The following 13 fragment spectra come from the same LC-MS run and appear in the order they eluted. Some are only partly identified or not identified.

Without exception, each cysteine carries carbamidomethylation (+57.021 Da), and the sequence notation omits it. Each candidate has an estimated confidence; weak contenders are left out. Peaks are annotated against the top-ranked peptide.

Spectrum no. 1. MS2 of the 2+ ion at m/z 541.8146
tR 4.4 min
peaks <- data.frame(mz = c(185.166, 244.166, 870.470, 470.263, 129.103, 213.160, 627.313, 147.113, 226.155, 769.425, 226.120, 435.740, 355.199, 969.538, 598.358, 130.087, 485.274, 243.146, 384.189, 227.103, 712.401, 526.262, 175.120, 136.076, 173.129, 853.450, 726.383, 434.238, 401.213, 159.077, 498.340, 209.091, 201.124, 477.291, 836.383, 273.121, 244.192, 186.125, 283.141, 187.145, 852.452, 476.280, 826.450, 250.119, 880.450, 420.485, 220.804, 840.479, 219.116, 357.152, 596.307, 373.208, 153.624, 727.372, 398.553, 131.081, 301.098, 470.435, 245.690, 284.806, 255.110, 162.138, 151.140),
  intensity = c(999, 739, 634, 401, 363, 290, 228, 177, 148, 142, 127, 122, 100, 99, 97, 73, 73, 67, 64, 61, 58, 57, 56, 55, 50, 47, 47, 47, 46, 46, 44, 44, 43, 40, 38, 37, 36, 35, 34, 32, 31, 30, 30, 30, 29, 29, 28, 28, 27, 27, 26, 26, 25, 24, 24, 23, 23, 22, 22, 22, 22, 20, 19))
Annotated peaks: 147.11 y1; 244.17 y2; 373.21 y3; 470.26 y4; 598.36 y5; 712.40 y6; 769.43 y7; 870.47 y8; 435.74 y8²⁺; 969.54 y9; 213.16 b2; 485.27 b5; 129.10 y1-H2O; 130.09 y1-NH3; 226.16 y2-H2O; 355.20 y3-H2O; 852.45 y8-H2O; 853.45 y8-NH3; 185.17 a2; 131.08 int TG-CO; 159.08 int TG; 173.13 int VT-CO; 201.12 int VT; 209.09 int PE-H2O; 227.10 int PE; 243.15 int NK; 255.11 int TGN-H2O; 273.12 int TGN; 401.21 int TGNK
Peptide call: IVTGNKPEPK
ID confidence: 0.99
PTMs: none | Share of listed intensity explained: 78% | Precursor neutral mass: 1081.615 Da

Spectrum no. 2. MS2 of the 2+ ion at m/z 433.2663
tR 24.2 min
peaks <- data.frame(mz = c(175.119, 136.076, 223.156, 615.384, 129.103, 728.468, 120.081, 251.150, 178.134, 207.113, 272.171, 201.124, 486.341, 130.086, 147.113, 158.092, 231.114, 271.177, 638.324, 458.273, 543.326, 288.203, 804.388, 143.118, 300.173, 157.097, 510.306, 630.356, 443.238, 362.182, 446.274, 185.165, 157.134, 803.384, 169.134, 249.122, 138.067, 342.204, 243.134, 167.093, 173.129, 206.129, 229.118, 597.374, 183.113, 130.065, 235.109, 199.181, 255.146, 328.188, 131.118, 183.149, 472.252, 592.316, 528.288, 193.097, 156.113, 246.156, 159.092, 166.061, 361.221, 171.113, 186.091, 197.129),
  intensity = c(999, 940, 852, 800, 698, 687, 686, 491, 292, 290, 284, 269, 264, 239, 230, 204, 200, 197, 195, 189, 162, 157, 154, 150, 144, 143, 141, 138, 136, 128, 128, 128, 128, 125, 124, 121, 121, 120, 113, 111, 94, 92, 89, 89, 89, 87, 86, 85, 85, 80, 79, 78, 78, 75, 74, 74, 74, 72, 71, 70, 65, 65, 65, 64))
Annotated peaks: 175.12 y1; 288.20 y2; 486.34 y4; 615.38 y5; 728.47 y6; 251.15 b2; 158.09 y1-NH3; 271.18 y2-NH3; 597.37 y5-H2O; 362.18 b3-H2O; 223.16 a2; 328.19 int EVV; 342.20 int LEV
Peptide call: HLEVVIR
ID confidence: 0.95
PTMs: none | Share of listed intensity explained: 37% | Precursor neutral mass: 864.518 Da

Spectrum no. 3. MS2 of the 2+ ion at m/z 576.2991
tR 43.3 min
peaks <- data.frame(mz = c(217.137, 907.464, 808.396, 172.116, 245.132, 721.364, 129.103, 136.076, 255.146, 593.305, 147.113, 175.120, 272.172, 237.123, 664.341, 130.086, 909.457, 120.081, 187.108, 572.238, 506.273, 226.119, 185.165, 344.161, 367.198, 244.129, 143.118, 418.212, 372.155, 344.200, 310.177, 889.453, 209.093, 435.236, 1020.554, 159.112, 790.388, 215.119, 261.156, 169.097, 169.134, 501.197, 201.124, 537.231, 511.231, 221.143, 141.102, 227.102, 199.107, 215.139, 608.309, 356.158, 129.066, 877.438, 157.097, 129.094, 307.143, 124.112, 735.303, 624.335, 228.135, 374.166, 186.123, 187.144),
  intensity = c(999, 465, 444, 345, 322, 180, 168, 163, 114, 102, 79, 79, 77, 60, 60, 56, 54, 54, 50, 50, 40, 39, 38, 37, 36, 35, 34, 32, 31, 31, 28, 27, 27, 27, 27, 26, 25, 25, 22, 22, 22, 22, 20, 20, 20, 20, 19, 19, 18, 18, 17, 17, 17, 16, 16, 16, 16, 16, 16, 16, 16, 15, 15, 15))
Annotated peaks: 175.12 y1; 272.17 y2; 435.24 y3; 506.27 y4; 593.31 y5; 664.34 y6; 721.36 y7; 808.40 y8; 907.46 y9; 1020.55 y10; 245.13 b2; 344.20 b3; 255.15 y2-NH3; 418.21 y3-NH3; 790.39 y8-H2O; 889.45 y9-H2O; 217.14 a2; 129.07 int GA; 159.11 int VS-CO; 169.10 int VS-H2O; 187.11 int VS; 226.12 int VSG-H2O; 244.13 int VSG; 136.08 Imm-Y
Peptide call: MIVSGASAYPR
ID confidence: 0.99
PTMs: none | Share of listed intensity explained: 69% | Precursor neutral mass: 1150.584 Da

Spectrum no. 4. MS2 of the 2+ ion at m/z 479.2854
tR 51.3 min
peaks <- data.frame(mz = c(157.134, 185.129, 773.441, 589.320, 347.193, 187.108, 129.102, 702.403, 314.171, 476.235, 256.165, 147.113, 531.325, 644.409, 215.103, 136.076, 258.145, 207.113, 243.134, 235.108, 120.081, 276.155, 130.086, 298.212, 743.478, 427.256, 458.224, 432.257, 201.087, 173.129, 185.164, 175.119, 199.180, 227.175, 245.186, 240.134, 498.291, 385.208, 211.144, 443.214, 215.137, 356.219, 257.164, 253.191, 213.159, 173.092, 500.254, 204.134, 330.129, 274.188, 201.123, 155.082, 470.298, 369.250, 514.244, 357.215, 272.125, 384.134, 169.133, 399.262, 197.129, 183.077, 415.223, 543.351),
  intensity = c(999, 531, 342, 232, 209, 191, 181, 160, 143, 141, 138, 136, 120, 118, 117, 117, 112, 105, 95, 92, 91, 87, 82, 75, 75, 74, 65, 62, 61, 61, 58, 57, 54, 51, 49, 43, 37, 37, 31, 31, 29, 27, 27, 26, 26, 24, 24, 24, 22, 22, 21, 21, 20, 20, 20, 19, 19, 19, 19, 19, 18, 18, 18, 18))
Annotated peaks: 147.11 y1; 276.16 y2; 347.19 y3; 476.24 y4; 589.32 y5; 702.40 y6; 773.44 y7; 185.13 b2; 256.17 b3; 369.25 b4; 129.10 y1-H2O; 130.09 y1-NH3; 258.15 y2-H2O; 458.22 y4-H2O; 157.13 a2; 173.09 int EA-CO; 183.08 int EA-H2O; 199.18 int LL-CO; 201.09 int EA; 215.14 int LE-CO; 227.18 int LL; 243.13 int LE; 298.21 int LAL; 314.17 int LEA; 330.13 int EAE; 356.22 int LLE; 427.26 int ALLE; 443.21 int LEAE
Peptide call: ALALLEAEK
ID confidence: 0.99
PTMs: none | Share of listed intensity explained: 69% | Precursor neutral mass: 956.556 Da

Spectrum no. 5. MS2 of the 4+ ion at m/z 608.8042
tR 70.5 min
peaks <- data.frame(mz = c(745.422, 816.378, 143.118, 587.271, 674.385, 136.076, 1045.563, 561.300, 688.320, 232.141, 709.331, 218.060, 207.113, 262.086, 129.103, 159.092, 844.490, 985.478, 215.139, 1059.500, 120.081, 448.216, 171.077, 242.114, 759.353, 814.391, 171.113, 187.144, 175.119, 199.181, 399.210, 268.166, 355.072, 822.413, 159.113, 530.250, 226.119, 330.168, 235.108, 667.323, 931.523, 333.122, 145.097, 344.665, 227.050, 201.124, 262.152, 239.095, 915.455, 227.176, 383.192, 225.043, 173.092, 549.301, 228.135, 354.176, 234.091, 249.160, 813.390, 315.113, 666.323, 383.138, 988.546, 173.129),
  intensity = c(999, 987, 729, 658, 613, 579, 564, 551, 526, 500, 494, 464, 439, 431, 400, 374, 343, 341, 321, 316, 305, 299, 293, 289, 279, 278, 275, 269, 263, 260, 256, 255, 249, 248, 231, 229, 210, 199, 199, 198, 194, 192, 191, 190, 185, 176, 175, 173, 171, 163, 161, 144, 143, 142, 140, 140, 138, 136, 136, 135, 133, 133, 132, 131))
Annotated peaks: 175.12 y1; 262.15 y2; 399.21 y3; 530.25 y4; 587.27 y5; 688.32 y6; 344.67 y6²⁺; 759.35 y7; 816.38 y8; 915.46 y9; 1059.50 y11; 262.09 b2; 333.12 b3; 315.11 b3-H2O; 234.09 a2
Peptide call: TCATLLVDKEEIGSVGATGMHSR
ID confidence: 0.99
PTMs: only the fixed ones | Share of listed intensity explained: 25% | Precursor neutral mass: 2431.188 Da
Likely co-fragmented peptide: GLGGSVALITDGR (2+, m/z 608.34): 171.11 b2; 228.14 b3; 232.14 y2; 448.22 y4; 561.30 y5; 674.39 y6; 745.42 y7; 844.49 y8; 931.52 y9; 988.55 y10; 1045.56 y11

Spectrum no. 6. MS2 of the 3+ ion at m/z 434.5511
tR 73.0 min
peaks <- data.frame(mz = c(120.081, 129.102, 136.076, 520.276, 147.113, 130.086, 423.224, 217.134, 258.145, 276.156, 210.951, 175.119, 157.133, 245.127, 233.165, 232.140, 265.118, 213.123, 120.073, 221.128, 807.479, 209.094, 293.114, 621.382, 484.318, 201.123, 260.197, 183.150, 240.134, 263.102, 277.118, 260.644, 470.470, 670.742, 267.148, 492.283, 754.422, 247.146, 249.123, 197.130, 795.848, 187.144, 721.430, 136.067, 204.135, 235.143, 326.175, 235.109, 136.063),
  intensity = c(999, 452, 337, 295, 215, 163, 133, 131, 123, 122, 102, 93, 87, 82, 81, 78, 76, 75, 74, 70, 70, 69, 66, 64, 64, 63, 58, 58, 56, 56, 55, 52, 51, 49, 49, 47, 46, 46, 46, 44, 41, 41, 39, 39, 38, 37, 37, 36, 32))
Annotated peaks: 147.11 y1; 276.16 y2; 423.22 y3; 520.28 b4; 260.64 b4²⁺; 129.10 y1-H2O; 130.09 y1-NH3; 258.15 y2-H2O; 492.28 a4; 217.13 int PF-CO; 235.11 int FD-CO; 245.13 int PF; 249.12 int EF-CO; 263.10 int FD; 265.12 int YE-CO; 277.12 int EF; 293.11 int YE; 120.08 Imm-F; 136.08 Imm-Y
Peptide call: KVYEFDPFEK
ID confidence: 0.90
PTMs: none | Share of listed intensity explained: 67% | Precursor neutral mass: 1300.631 Da

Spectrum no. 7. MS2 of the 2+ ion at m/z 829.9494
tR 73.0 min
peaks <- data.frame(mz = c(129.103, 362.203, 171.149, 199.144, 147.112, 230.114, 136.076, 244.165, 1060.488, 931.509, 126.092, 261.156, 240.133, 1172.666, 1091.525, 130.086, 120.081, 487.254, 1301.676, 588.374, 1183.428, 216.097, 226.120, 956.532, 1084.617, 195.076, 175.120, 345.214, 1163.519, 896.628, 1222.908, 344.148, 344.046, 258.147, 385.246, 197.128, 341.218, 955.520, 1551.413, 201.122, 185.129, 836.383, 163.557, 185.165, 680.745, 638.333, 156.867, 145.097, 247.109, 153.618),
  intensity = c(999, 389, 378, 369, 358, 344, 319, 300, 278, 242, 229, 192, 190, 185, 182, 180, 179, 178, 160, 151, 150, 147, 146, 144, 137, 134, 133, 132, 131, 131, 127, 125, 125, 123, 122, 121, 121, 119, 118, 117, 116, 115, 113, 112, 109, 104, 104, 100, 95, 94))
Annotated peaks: 147.11 y1; 261.16 y2; 362.20 y3; 588.37 y5; 931.51 y8; 1172.67 y10; 1301.68 y11; 230.11 b2; 487.25 b4; 129.10 y1-H2O; 130.09 y1-NH3; 344.15 int LDD
Peptide call: TQKEQILDDLITNK
ID confidence: 0.99
PTMs: none | Share of listed intensity explained: 37% | Precursor neutral mass: 1657.884 Da

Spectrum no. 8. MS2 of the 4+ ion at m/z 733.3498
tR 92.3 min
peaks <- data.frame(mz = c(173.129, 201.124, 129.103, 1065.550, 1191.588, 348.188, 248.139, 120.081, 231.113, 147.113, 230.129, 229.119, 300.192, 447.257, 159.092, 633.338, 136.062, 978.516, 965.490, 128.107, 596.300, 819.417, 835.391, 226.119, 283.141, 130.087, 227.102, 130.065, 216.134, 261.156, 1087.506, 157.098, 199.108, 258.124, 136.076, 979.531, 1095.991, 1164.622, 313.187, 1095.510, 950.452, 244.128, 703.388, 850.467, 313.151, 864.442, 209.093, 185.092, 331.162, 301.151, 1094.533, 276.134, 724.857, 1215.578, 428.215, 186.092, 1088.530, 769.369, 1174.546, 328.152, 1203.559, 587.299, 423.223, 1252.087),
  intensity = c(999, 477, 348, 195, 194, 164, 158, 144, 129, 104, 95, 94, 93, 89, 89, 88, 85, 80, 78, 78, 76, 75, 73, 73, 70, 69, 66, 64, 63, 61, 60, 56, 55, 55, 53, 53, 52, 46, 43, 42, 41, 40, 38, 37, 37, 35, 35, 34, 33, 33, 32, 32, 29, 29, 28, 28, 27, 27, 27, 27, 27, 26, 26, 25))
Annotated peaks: 147.11 y1; 261.16 y2; 348.19 y3; 447.26 y4; 633.34 y5; 819.42 y6; 950.45 y7; 1087.51 y8; 1215.58 y9; 201.12 b2; 300.19 b3; 129.10 y1-H2O; 130.09 y1-NH3; 244.13 y2-NH3; 331.16 y3-NH3; 173.13 a2; 157.10 int PS-CO; 185.09 int PS; 199.11 int EP-CO; 209.09 int EP-H2O; 216.13 int SK; 227.10 int EP; 229.12 int VE; 283.14 int VSN-H2O; 301.15 int VSN; 313.19 int PSK; 428.22 int PSKD; 136.08 Imm-Y; 159.09 Imm-W
Peptide call: SIVEPSKDTTDYEHLQHMWWVSNK
ID confidence: 0.99
PTMs: none | Share of listed intensity explained: 61% | Precursor neutral mass: 2929.370 Da
Likely co-fragmented peptide: QFPETAEQLFEK (2+, m/z 733.86): 276.13 b2; 423.22 y3; 864.44 y7; 965.49 y8; 1094.53 y9; 1191.59 y10

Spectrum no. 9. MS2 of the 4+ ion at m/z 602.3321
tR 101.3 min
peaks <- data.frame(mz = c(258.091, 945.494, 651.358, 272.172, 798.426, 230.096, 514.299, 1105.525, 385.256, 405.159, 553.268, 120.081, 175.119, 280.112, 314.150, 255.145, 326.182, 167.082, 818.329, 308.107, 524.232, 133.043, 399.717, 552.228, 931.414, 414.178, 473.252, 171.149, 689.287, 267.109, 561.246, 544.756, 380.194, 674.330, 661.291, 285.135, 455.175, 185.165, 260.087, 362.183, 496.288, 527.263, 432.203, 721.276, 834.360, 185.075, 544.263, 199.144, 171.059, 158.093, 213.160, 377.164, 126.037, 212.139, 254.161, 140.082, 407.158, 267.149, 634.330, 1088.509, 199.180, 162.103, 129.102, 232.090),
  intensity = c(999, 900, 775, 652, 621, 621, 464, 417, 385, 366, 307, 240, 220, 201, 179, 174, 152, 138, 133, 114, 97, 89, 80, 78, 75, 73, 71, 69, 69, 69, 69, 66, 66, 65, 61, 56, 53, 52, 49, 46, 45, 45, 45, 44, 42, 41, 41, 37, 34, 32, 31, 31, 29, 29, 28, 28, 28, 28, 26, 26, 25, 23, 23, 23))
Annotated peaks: 199.14 b2; 129.10 y1-H2O; 171.15 a2
Peptide call: VVVLLGQNHDKLWDITEGELK
ID confidence: 0.60
Precursor neutral mass: 2405.299 Da

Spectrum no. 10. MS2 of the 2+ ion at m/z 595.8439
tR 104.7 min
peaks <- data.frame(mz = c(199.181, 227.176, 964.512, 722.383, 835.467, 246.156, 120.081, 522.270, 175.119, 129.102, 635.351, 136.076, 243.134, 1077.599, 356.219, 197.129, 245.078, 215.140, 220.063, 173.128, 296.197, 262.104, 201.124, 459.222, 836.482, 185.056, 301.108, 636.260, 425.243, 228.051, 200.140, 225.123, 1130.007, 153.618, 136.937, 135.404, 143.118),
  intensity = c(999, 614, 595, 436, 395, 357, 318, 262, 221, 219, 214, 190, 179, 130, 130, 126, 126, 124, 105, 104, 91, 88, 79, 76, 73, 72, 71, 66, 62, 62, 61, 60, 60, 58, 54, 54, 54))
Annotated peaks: 175.12 y1; 246.16 y2; 522.27 y4; 635.35 y5; 722.38 y6; 835.47 y7; 964.51 y8; 1077.60 y9; 227.18 b2; 356.22 b3; 199.18 a2; 173.13 int LS-CO; 201.12 int LS; 215.14 int LE-CO; 225.12 int LE-H2O; 243.13 int LE; 120.08 Imm-F
Peptide call: LLELSLFEAR
ID confidence: 0.99
PTMs: none | Share of listed intensity explained: 75% | Precursor neutral mass: 1189.673 Da

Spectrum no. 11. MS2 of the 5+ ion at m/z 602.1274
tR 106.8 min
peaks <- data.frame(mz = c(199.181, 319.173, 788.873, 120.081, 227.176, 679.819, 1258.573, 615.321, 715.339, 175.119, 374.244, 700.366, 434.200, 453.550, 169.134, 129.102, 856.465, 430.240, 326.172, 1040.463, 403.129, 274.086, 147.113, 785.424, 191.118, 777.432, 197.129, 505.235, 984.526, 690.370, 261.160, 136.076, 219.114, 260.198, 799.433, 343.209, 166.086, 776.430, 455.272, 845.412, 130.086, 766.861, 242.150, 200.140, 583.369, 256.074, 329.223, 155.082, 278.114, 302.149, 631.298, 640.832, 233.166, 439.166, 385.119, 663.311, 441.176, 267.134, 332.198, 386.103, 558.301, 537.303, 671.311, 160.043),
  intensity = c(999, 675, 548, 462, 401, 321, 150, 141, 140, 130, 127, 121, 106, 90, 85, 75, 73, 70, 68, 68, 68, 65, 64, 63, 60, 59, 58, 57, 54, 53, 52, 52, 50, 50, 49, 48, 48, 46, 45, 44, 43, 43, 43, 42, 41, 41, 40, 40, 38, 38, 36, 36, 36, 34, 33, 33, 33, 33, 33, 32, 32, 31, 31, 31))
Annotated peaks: 175.12 y1; 343.21 y3; 430.24 y4; 558.30 y5; 615.32 y6; 785.42 y8; 856.47 y9; 984.53 y10; 640.83 b11²⁺; 690.37 b12²⁺; 777.43 b7-H2O; 120.08 Imm-F
Peptide call: RANVKPEQIDEVIFGNVIQAGLGQSPAR
ID confidence: 0.90
PTMs: none | Share of listed intensity explained: 18% | Precursor neutral mass: 3005.601 Da

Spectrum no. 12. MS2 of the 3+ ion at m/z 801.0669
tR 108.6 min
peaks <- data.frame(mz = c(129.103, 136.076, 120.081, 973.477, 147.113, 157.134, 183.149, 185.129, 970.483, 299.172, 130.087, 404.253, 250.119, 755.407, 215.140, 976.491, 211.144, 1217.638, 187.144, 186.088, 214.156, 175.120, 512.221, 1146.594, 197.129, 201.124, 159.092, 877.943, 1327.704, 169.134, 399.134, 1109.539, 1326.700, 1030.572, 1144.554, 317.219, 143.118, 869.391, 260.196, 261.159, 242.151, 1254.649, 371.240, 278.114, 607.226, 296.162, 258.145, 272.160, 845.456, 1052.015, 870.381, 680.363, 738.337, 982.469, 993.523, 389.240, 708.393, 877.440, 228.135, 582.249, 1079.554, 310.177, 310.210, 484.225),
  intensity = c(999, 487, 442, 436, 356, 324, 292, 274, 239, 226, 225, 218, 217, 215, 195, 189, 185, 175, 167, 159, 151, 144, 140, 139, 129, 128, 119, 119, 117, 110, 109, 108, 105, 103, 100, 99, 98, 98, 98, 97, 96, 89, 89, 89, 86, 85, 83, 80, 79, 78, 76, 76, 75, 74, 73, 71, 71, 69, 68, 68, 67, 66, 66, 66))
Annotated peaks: 147.11 y1; 260.20 y2; 317.22 y3; 404.25 y4; 680.36 y6; 1254.65 y11; 755.41 y13²⁺; 877.44 y15²⁺; 970.48 y16²⁺; 1052.02 y17²⁺; 1144.55 y19²⁺; 185.13 b2; 299.17 b3; 129.10 y1-H2O; 130.09 y1-NH3; 258.15 y5-H2O²⁺; 157.13 a2; 120.08 Imm-F; 136.08 Imm-Y; 159.09 Imm-W; 877.94 y15²⁺ iso1
Peptide call: IANYWEDVRPVYSQFESGLK
ID confidence: 0.99
PTMs: none | Share of listed intensity explained: 49% | Precursor neutral mass: 2400.179 Da
Likely co-fragmented peptide: TIGIAGIMGGLNSEIR (2+, m/z 801.44): 175.12 y1; 215.14 b2; 272.16 b3; 976.49 y9; 1146.59 y11; 1217.64 y12

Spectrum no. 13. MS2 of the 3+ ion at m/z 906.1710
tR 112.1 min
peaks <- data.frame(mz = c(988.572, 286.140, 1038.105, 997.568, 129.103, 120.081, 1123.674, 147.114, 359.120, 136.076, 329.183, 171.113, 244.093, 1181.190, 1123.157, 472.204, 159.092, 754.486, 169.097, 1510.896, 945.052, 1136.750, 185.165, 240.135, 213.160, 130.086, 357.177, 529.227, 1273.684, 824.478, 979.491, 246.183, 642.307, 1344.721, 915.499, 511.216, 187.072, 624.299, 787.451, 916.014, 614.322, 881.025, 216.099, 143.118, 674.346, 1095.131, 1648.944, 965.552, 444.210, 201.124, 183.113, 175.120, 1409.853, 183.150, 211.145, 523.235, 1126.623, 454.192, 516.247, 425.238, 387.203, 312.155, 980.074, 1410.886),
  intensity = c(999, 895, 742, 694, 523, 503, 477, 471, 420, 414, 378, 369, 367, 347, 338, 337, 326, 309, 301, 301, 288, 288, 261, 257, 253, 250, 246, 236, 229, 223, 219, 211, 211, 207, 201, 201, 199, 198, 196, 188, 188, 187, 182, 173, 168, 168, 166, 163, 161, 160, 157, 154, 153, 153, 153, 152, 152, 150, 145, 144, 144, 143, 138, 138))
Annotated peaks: 147.11 y1; 246.18 y2; 754.49 y7; 1136.75 y10; 1409.85 y13; 1510.90 y14; 824.48 y15²⁺; 881.03 y16²⁺; 945.05 y18²⁺; 988.57 y19²⁺; 1038.11 y20²⁺; 1123.16 y22²⁺; 171.11 b2; 286.14 b3; 357.18 b4; 472.20 b5; 529.23 b6; 642.31 b7; 129.10 y1-H2O; 130.09 y1-NH3; 454.19 b5-H2O; 511.22 b6-H2O; 624.30 b7-H2O; 143.12 a2; 329.18 a4; 444.21 a5; 185.17 int LV-CO; 187.07 int DA; 213.16 int LV; 216.10 int SGA; 244.09 int GDA; 359.12 int GDAD
Peptide call: LGDADGLVSGAIHTTGDLLRPGLQIVK
ID confidence: 0.99
PTMs: none | Share of listed intensity explained: 59% | Precursor neutral mass: 2715.491 Da

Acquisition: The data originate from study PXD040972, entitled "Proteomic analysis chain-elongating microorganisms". Cell pellets lysed by bead beating in TEAB/NaDOC/B-PER, TCA precipitation, reduction, alkylation, trypsin digestion, HLB SPE; nanoLC C18 (EASY-nLC 1200) with Q Exactive Plus Orbitrap, DDA top 10, label-free quantification. Sample conditions: organism: Clostridium kluyveri-dominated enrichment culture; material: cell pellet; medium: mineral medium. enzyme=trypsin. The data were collected using HCD fragmentation.